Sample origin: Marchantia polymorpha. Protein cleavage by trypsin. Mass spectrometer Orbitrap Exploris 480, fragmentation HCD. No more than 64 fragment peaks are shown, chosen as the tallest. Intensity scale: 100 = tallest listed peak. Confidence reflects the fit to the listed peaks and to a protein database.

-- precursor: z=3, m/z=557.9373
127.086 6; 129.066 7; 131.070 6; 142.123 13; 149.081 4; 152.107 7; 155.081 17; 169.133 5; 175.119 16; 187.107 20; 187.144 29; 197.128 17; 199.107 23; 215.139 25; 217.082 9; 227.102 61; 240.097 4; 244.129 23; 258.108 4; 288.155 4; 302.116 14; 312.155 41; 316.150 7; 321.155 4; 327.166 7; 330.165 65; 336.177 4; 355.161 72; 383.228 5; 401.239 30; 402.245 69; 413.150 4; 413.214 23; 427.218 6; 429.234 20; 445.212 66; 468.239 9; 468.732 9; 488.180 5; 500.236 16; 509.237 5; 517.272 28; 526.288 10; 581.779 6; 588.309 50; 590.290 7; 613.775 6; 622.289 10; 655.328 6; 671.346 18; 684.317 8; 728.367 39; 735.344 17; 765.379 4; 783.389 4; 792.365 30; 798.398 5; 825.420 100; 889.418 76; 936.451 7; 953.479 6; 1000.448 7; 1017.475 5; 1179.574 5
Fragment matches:
mz,ion
127.086,internal PG-CO
155.081,internal PG
175.119,y1+
187.144,a2+
197.128,b2-H2O+
199.107,internal PE-CO
215.139,b2+
217.082,internal TD
227.102,internal PE
240.097,internal EQ-H2O
258.108,internal EQ
302.116,internal PGM(+15.99)
312.155,b3-H2O+
316.150,internal TDV
330.165,b3+
355.161,internal PEQ
401.239,a4+
402.245,y4+
413.214,y9-CH4SO++
429.234,b4+
445.212,y9++
488.180,internal PGM(+15.99)AD
509.237,y10++
517.272,y5+
526.288,b5+
588.309,y6+
590.290,y12-CH4SO++
613.775,y12-NH3++
622.289,y12++
655.328,b6+
671.346,y7-CH4SO+
728.367,y8-CH4SO+
735.344,y7+
765.379,b7-H2O+
783.389,b7+
792.365,y8+
825.420,y9-CH4SO+
889.418,y9+
953.479,y10-CH4SO+
1000.448,y10-NH3+
1017.475,y10+
1179.574,y12-CH4SO+
Interpretation: LTDVPEQPGM(+15.99)ADGGLR
Confidence: 99%
Modified residues: oxidation on M10 | Molecular formula: C69H114N20O26S | Monoisotopic mass: 1670.7934 Da | Explained intensity: 85% | Bonds covered: 12 of 15 | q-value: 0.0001 | From protein: non-specific serine/threonine protein kinase (AXG93_2587s1380, A0A176WSA1) | Location: 502-517 | Measured neutral mass: 1670.790 Da